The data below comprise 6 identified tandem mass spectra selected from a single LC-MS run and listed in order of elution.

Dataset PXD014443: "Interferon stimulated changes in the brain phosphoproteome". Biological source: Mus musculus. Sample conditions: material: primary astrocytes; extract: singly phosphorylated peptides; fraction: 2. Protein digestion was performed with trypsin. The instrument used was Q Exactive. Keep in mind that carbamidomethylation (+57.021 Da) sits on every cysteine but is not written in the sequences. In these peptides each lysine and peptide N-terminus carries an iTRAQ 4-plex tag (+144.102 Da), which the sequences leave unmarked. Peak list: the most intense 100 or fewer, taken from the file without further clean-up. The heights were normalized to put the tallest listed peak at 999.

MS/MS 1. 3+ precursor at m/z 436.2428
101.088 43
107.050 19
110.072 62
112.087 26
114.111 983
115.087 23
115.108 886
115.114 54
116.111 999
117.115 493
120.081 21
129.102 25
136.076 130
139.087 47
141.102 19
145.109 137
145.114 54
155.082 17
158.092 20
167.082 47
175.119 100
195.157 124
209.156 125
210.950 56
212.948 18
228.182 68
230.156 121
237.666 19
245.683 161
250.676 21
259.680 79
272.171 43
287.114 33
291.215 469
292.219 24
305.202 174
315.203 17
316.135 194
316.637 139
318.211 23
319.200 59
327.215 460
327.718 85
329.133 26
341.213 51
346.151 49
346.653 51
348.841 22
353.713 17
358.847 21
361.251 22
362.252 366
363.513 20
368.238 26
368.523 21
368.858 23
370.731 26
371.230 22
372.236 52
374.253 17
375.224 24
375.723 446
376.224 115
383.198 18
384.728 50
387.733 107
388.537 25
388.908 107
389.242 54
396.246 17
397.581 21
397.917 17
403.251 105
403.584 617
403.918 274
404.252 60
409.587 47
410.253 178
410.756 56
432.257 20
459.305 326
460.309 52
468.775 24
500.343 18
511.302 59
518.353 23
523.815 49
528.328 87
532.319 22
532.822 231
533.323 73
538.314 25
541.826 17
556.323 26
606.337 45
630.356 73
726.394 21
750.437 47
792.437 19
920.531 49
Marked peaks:
* 291.22 = y1
* 362.25 = y2
* 459.31 = y3
* 230.16 = y3²⁺
* 209.16 = b1²⁺
* 518.35 = b2
* 259.68 = b2²⁺
* 341.21 = b3²⁺
* 528.33 = y4-H3PO4
* 792.44 = y6-H3PO4
* 500.34 = b2-H2O
* 250.68 = b2-H2O²⁺
* 750.44 = b4-H3PO4
* 375.72 = b4-H3PO4²⁺
* 403.58 = p-H3PO4³⁺
* 136.08 = imm. Y
* 145.11 = cleaved tag
* 114.11 = tag reporter
* 115.11 = tag reporter
* 115.11 = tag reporter
* 116.11 = tag reporter
* 117.12 = tag reporter
* 292.22 = y1 M+1
* 376.22 = b4-H3PO4²⁺ M+1
* 403.92 = p-H3PO4³⁺ M+1
* 404.25 = p-H3PO4³⁺ M+2
* 460.31 = y3 M+1
Sequences that fit:
- KTYS[Phospho]PAK [99%]
Elemental formula: C48[13C]9H96N12[15N]3O17P | Calculated mass: 1305.7059 Da | Matched intensity: 63% | Protein: Replication factor C subunit 1 (Rfc1, P35601) | Protein positions: 278-284 | Measured neutral mass: 1305.707 Da

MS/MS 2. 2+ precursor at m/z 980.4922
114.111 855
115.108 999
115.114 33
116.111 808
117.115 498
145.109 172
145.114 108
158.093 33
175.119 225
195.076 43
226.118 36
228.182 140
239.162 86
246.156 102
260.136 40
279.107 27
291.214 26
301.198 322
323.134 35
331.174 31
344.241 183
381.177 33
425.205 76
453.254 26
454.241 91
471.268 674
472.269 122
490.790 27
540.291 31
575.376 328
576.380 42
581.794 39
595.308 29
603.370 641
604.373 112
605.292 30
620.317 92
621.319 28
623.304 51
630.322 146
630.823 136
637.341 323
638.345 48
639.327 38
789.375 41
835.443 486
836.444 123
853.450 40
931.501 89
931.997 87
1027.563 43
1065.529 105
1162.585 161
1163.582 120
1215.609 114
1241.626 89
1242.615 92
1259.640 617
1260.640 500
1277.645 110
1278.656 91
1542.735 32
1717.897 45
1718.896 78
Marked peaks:
* 175.12 = y1
* 246.16 = y2
* 471.27 = y4
* 260.14 = b1
* 331.17 = b2
* 603.37 = b3
* 1027.56 = b7
* 158.09 = y1-NH3
* 453.25 = y4-H2O
* 454.24 = y4-NH3
* 540.29 = y5-H3PO4
* 637.34 = y6-H3PO4
* 835.44 = y8-H3PO4
* 1065.53 = y10-H3PO4
* 1162.59 = y11-H3PO4
* 581.79 = y11-H3PO4²⁺
* 1259.64 = y12-H3PO4
* 630.32 = y12-H3PO4²⁺
* 575.38 = a3
* 931.50 = p-H3PO4²⁺
* 226.12 = internal PQ
* 344.24 = internal AK
* 425.21 = internal PPTE
* 623.30 = internal PPTEPT
* 145.11 = cleaved tag
* 114.11 = tag reporter
* 115.11 = tag reporter
* 115.11 = tag reporter
* 116.11 = tag reporter
* 117.12 = tag reporter
* 472.27 = y4 M+1
* 576.38 = a3 M+1
* 604.37 = b3 M+1
* 630.82 = y12-H3PO4²⁺ M+1
* 638.35 = y6-H3PO4 M+1
* 836.44 = y8-H3PO4 M+1
* 932.00 = p-H3PO4²⁺ M+1
* 1163.58 = y11-H3PO4 M+1
* 1260.64 = y12-H3PO4 M+1
Sequences that fit:
- DAKPPTEPTPS[Phospho]PQAR [98%]
Elemental formula: C76[13C]6H135N22[15N]2O29P | Calculated mass: 1958.9706 Da | Matched intensity: 84% | Protein: P2Y purinoceptor 2 (P2ry2, P35383) | Protein positions: 319-333 | Measured neutral mass: 1958.970 Da

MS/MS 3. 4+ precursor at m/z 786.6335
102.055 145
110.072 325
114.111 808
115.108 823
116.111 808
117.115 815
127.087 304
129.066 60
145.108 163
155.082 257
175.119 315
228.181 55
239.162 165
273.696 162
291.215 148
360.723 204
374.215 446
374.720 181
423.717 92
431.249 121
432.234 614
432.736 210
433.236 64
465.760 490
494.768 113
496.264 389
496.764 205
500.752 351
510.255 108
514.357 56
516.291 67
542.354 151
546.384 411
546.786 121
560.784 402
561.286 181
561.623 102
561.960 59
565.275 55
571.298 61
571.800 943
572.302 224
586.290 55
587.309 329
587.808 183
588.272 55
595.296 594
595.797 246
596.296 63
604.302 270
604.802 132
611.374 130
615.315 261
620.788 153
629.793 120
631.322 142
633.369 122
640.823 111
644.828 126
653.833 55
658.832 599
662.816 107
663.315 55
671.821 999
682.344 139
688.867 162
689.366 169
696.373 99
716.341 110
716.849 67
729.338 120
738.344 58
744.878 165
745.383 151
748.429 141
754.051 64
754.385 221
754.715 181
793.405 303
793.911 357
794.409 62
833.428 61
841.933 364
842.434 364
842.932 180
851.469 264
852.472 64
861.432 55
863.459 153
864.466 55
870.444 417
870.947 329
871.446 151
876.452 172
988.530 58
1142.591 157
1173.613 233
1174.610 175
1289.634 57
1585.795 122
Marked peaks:
* 175.12 = y1
* 851.47 = y6
* 988.53 = y7
* 494.77 = y7²⁺
* 1173.61 = y9
* 587.31 = y9²⁺
* 644.83 = y10²⁺
* 744.88 = y12²⁺
* 1585.80 = y13
* 793.41 = y13²⁺
* 841.93 = y14²⁺
* 870.44 = y15²⁺
* 542.35 = b3
* 374.22 = y5-NH3²⁺
* 833.43 = y14-NH3²⁺
* 861.43 = y15-H2O²⁺
* 611.37 = b4-H3PO4
* 748.43 = b5-H3PO4
* 863.46 = b6-H3PO4
* 432.23 = b6-H3PO4²⁺
* 496.26 = b7-H3PO4²⁺
* 560.78 = b8-H3PO4²⁺
* 604.30 = b9-H3PO4²⁺
* 653.83 = b10-H3PO4²⁺
* 682.34 = b11-H3PO4²⁺
* 514.36 = a3
* 510.26 = internal PPSLD
* 102.06 = imm. E
* 110.07 = imm. H
* 145.11 = cleaved tag
* 114.11 = tag reporter
* 115.11 = tag reporter
* 116.11 = tag reporter
* 117.12 = tag reporter
* 374.72 = y5-NH3²⁺ M+1
* 432.74 = b6-H3PO4²⁺ M+1
* 433.24 = b6-H3PO4²⁺ M+2
* 496.76 = b7-H3PO4²⁺ M+1
* 561.29 = b8-H3PO4²⁺ M+1
* 587.81 = y9²⁺ M+1
* 604.80 = b9-H3PO4²⁺ M+1
* 745.38 = y12²⁺ M+1
* 793.91 = y13²⁺ M+1
* 794.41 = y13²⁺ M+2
* 842.43 = y14²⁺ M+1
* 842.93 = y14²⁺ M+2
* 852.47 = y6 M+1
* 864.47 = b6-H3PO4 M+1
* 870.95 = y15²⁺ M+1
* 871.45 = y15²⁺ M+2
* 1174.61 = y9 M+1
Sequences that fit:
- RQLS[Phospho]HDQESVGPPSLDGQHSSKTER [99%]
Elemental formula: C121[13C]6H208N41[15N]2O48P | Calculated mass: 3142.5037 Da | Matched intensity: 57% | Protein: Rho GTPase-activating protein 21 (Arhgap21, Q6DFV3) | Protein positions: 848-872 | Measured neutral mass: 3142.505 Da

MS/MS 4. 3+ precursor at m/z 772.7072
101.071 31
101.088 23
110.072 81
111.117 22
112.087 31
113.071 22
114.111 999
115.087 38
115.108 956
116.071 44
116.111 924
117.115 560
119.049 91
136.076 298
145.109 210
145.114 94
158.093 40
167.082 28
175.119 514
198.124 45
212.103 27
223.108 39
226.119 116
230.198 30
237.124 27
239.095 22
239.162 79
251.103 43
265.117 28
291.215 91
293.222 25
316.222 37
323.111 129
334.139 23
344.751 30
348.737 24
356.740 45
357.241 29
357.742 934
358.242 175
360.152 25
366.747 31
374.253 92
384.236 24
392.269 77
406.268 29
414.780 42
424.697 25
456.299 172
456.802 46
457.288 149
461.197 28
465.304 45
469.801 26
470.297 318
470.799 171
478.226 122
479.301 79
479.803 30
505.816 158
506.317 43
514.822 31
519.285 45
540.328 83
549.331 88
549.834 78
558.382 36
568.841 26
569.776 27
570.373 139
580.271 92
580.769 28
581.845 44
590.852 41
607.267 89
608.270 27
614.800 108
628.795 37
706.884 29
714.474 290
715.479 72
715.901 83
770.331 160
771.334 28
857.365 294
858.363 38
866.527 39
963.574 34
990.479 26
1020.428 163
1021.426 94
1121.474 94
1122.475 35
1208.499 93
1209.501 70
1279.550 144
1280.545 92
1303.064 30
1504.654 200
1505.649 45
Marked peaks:
* 175.12 = y1
* 478.23 = y4
* 607.27 = y5
* 770.33 = y6
* 857.37 = y7
* 1020.43 = y8
* 1121.47 = y9
* 1208.50 = y10
* 1279.55 = y11
* 1504.65 = y13
* 316.22 = b3²⁺
* 519.29 = b6²⁺
* 158.09 = y1-NH3
* 360.15 = y3-NH3
* 461.20 = y4-NH3
* 714.47 = b4-H3PO4
* 357.74 = b4-H3PO4²⁺
* 406.27 = b5-H3PO4²⁺
* 470.30 = b6-H3PO4²⁺
* 505.82 = b7-H3PO4²⁺
* 549.33 = b8-H3PO4²⁺
* 230.20 = a1
* 198.12 = internal PQ-CO
* 223.11 = internal YS-CO
* 226.12 = internal PQ
* 237.12 = internal TY-CO
* 251.10 = internal YS
* 265.12 = internal TY
* 374.25 = internal TK
* 101.07 = imm. Q
* 112.09 = imm. R-NH3
* 136.08 = imm. Y
* 145.11 = cleaved tag
* 114.11 = tag reporter
* 115.11 = tag reporter
* 116.11 = tag reporter
* 117.12 = tag reporter
* 358.24 = b4-H3PO4²⁺ M+1
* 470.80 = b6-H3PO4²⁺ M+1
* 506.32 = b7-H3PO4²⁺ M+1
* 549.83 = b8-H3PO4²⁺ M+1
* 608.27 = y5 M+1
* 715.48 = b4-H3PO4 M+1
* 771.33 = y6 M+1
* 858.36 = y7 M+1
* 1021.43 = y8 M+1
* 1122.48 = y9 M+1
* 1209.50 = y10 M+1
* 1280.55 = y11 M+1
* 1505.65 = y13 M+1
Sequences that fit:
- ITKT[Phospho]PQASTYSYETSDR [98%]
Elemental formula: C91[13C]6H155N24[15N]2O37P | Calculated mass: 2315.0926 Da | Matched intensity: 78% | Protein: Microtubule-associated protein 1B (Map1b, P14873) | Protein positions: 2044-2060 | Measured neutral mass: 2315.100 Da

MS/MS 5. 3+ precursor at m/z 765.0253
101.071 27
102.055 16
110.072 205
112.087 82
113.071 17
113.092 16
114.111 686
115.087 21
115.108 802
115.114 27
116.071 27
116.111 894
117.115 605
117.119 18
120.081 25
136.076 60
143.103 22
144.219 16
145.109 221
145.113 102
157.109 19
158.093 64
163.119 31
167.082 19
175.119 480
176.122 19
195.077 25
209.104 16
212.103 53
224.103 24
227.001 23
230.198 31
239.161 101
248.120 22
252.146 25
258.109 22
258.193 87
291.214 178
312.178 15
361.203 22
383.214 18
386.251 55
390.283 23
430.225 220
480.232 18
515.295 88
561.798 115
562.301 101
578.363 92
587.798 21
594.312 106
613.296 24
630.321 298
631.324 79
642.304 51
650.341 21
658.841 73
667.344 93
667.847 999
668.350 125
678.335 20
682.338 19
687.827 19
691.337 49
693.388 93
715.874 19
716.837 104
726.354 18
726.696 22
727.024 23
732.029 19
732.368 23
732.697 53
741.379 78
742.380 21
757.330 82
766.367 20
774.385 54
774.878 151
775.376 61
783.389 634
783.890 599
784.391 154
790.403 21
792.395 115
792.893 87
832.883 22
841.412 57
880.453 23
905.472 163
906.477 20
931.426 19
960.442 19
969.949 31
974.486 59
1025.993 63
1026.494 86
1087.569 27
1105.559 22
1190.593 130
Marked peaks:
* 175.12 = y1
* 312.18 = y2
* 383.21 = y3
* 594.31 = y5
* 741.38 = y6
* 561.80 = y9²⁺
* 258.19 = b1
* 386.25 = b2
* 515.30 = b3
* 630.32 = b4
* 841.41 = b6
* 157.11 = y1-H2O
* 158.09 = y1-NH3
* 480.23 = y4-NH3
* 880.45 = y7-NH3
* 1105.56 = y9-NH3
* 783.39 = y13-H3PO4²⁺
* 613.30 = b4-NH3
* 230.20 = a1
* 101.07 = imm. Q
* 102.06 = imm. E
* 110.07 = imm. H
* 112.09 = imm. R-NH3
* 120.08 = imm. F
* 136.08 = imm. Y
* 145.11 = cleaved tag
* 114.11 = tag reporter
* 115.11 = tag reporter
* 115.11 = tag reporter
* 116.11 = tag reporter
* 117.12 = tag reporter
* 117.12 = tag reporter
* 113.09 = imm. R-NH3 M+1
* 176.12 = y1 M+1
* 562.30 = y9²⁺ M+1
* 631.32 = b4 M+1
* 742.38 = y6 M+1
* 783.89 = y13-H3PO4²⁺ M+1
* 784.39 = y13-H3PO4²⁺ M+2
Sequences that fit:
- LQEDPNYS[Phospho]PQRFPNAHR [99%]
Elemental formula: C94[13C]3H146N30[15N]O32P | Calculated mass: 2292.0559 Da | Matched intensity: 62% | Protein: Large proline-rich protein BAG6 (Bag6, Q9Z1R2) | Protein positions: 1132-1148 | Measured neutral mass: 2292.054 Da

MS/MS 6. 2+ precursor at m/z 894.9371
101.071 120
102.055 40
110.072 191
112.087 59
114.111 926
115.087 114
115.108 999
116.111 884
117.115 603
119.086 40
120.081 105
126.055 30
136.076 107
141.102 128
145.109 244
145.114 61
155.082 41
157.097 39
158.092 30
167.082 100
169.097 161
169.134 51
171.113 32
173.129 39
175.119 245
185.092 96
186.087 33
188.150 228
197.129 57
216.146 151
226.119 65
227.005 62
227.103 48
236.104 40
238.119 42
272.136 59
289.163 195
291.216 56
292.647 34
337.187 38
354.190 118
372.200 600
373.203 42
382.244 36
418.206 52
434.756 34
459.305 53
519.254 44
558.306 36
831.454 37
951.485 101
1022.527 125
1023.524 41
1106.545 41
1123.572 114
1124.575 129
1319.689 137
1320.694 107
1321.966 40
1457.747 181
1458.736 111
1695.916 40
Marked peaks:
* 175.12 = y1
* 289.16 = y2
* 418.21 = y3
* 519.25 = y4
* 951.49 = y8
* 1022.53 = y9
* 1123.57 = y10
* 1319.69 = y12
* 216.15 = b1
* 158.09 = y1-NH3
* 272.14 = y2-NH3
* 1106.55 = y10-NH3
* 372.20 = b3-H3PO4
* 188.15 = a1
* 169.13 = internal PV-CO
* 197.13 = internal PV
* 102.06 = imm. E
* 112.09 = imm. R-NH3
* 120.08 = imm. F
* 145.11 = cleaved tag
* 114.11 = tag reporter
* 115.11 = tag reporter
* 116.11 = tag reporter
* 117.12 = tag reporter
* 373.20 = b3-H3PO4 M+1
* 1023.52 = y9 M+1
* 1124.58 = y10 M+1
* 1320.69 = y12 M+1
Sequences that fit:
- ASS[Phospho]PVTAATFITENR [90%]
- AS[Phospho]SPVTAATFITENR [5%]
Elemental formula: C71[13C]3H122N20[15N]O28P | Calculated mass: 1787.8577 Da | Matched intensity: 73% | Protein: Anillin (Anln, Q8K298) | Protein positions: 291-305 | Measured neutral mass: 1787.860 Da